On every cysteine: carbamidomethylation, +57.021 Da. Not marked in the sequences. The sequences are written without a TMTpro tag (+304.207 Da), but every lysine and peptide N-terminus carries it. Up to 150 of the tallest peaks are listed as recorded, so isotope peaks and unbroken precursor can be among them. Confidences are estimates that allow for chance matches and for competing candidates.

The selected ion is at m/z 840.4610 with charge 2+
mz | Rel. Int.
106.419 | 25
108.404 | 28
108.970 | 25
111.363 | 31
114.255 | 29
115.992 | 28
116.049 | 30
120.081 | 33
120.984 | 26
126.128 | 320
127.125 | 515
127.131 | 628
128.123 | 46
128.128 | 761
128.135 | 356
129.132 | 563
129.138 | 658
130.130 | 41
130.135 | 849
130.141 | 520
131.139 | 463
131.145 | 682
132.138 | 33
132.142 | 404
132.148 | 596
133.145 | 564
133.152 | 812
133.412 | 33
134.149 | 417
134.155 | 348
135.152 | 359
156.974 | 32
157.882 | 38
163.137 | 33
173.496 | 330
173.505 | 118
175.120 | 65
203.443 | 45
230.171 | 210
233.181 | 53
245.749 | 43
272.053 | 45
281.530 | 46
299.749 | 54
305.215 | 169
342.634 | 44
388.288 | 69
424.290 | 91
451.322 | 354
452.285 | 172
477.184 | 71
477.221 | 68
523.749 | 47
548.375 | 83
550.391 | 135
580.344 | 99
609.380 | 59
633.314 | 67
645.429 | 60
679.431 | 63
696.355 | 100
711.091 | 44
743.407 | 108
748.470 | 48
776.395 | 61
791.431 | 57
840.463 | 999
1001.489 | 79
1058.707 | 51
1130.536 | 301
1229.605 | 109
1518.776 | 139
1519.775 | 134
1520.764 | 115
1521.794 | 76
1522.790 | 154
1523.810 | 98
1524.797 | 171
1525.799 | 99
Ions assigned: [(840.463, "precursor(2+)"), (130.135, "reporter"), (133.152, "reporter"), (128.128, "reporter"), (131.145, "reporter"), (129.138, "reporter"), (127.131, "reporter"), (132.148, "reporter"), (133.145, "reporter"), (129.132, "reporter"), (130.141, "reporter"), (127.125, "reporter"), (131.139, "reporter"), (134.149, "reporter"), (132.142, "reporter"), (135.152, "reporter"), (128.135, "reporter"), (451.322, "y1"), (134.155, "reporter"), (126.128, "reporter"), (1130.536, "b6"), (452.285, "b1"), (305.215, "tag ion"), (550.391, "y2"), (1229.605, "b7"), (743.407, "b3"), (580.344, "b2"), (424.290, "a1"), (1001.489, "b5"), (679.431, "y3"), (128.123, "reporter"), (130.130, "reporter"), (120.081, "imm. F"), (132.138, "reporter")]
Best candidate: FQYEEEVK
Certainty: 0.99
Error: +0.7 ppm | Bonds covered: 6 of 7 | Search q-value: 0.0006 | Protein match: Crooked neck-like protein 1 (Crnkl1, P63154) | Position in protein: 317-324 | Species: Mus musculus

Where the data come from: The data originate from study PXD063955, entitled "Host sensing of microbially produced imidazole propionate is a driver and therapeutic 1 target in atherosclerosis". Origin (species): Mus musculus. The protease used was trypsin. Acquisition details: instrument Orbitrap Fusion, fragmentation HCD.